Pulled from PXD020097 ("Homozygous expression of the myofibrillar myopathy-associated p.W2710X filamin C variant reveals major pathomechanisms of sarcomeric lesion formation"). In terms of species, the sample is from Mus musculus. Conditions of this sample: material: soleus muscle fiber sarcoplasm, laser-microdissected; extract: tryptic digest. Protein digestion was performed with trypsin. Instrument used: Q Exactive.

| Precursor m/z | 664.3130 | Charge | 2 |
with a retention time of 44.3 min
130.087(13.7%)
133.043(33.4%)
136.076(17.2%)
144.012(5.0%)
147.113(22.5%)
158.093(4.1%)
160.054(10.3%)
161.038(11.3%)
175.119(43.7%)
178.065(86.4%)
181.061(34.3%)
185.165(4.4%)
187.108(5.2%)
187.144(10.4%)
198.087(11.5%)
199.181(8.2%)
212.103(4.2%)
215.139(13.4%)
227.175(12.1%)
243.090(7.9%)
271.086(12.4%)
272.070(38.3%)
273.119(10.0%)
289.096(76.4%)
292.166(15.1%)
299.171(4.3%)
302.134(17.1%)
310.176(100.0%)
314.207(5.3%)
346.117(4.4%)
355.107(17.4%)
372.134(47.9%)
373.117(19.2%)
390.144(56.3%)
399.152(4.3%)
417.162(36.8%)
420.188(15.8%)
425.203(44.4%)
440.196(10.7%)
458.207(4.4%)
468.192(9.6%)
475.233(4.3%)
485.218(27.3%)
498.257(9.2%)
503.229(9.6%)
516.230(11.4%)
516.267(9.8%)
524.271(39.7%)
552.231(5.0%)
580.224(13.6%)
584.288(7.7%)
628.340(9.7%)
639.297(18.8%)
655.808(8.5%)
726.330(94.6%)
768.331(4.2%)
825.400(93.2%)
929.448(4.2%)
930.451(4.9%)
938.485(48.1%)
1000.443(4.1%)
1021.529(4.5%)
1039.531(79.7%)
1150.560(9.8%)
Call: C(+57.02)QTLVSDVDYK
Probability correct: 99%
Modifications: carbamidomethylation on C1; Formula: C56H90N14O21S; Calculated mass: 1326.6126 Da; Precursor mass error: -0.8 ppm; Share of listed intensity explained: 71%; Cleavages seen: 9 of 10; Taxon: Mus musculus; Residues whose order the peaks leave open: C1-Q2
Fragment annotation: 147.113: y1; 310.176: y2; 425.203: y3; 524.271: y4; 639.297: y5; 726.330: y6; 825.400: y7; 938.485: y8; 1039.531: y9; 289.096: b2; 390.144: b3; 503.229: b4; 130.087: y1-NH3; 292.166: y2-H2O; 1021.529: y9-H2O; 1150.560: y10-NH3; 271.086: b2-H2O; 272.070: b2-NH3; 372.134: b3-H2O; 373.117: b3-NH3; 485.218: b4-H2O; 1000.443: b9-H2O; 133.043: a1; 475.233: a4; 187.108: VS internal; 187.144: TL-CO internal; 215.139: TL internal; 302.134: VSD internal; 314.207: TLV internal; 417.162: SDVD internal; 136.076: imm. Y